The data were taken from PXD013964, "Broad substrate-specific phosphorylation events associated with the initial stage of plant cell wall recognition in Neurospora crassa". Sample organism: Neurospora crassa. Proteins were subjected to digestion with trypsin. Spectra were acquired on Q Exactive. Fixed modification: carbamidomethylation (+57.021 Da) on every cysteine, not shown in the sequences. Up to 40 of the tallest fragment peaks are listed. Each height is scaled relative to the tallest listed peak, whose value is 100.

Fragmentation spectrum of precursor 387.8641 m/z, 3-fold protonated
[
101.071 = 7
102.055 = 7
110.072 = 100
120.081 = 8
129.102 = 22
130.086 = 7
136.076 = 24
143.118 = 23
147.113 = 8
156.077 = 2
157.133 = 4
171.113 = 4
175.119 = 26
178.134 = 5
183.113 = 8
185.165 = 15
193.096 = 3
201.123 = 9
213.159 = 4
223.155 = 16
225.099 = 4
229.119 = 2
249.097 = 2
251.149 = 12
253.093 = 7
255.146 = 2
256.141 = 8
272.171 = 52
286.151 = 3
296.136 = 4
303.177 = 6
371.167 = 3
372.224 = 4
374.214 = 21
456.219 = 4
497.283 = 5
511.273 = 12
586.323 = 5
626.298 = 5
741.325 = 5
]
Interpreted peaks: 110.072 (H immonium); 143.118 (internal LG-CO); 374.214 (y3); 223.155 (a2); 251.149 (b2); 511.273 (y4); 201.123 (internal LD-CO); 256.141 (y4^2+); 253.093 (internal DH); 303.177 (y2); 626.298 (y5); 741.325 (y6); 456.219 (y8^2+); 171.113 (internal LG); 225.099 (internal DH-CO); 286.151 (y2-NH3); 371.167 (y6^2+); 229.119 (internal LD)
Call: HLGLDDHANR[+14.0157] [55%]
Neutral mass: 1160.570 Da